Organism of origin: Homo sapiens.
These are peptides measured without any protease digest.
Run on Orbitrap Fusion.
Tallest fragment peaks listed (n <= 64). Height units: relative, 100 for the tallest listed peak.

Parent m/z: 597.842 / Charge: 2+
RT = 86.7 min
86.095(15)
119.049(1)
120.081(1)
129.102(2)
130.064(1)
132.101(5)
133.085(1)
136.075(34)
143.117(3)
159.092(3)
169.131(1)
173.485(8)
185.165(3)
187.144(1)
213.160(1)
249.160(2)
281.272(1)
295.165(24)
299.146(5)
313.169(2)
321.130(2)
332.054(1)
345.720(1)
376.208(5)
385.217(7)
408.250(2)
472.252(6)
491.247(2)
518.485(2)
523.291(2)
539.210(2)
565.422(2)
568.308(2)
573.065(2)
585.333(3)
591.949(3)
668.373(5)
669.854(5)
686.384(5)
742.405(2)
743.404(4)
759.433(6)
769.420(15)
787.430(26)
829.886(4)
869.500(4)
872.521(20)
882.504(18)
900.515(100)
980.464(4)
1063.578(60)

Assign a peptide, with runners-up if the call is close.
#1 RLDSLTTLYL 99%

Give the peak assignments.
86.10	imm L/I
132.10	y1
136.08	imm Y
295.17	y2
385.22	b3
408.25	y3
472.25	b4
523.29	b9-H2O++
568.31	b5-NH3
585.33	b5
668.37	b6-H2O
686.38	b6
759.43	a7
769.42	b7-H2O
787.43	b7
872.52	a8
882.50	b8-H2O
900.52	b8
1063.58	b9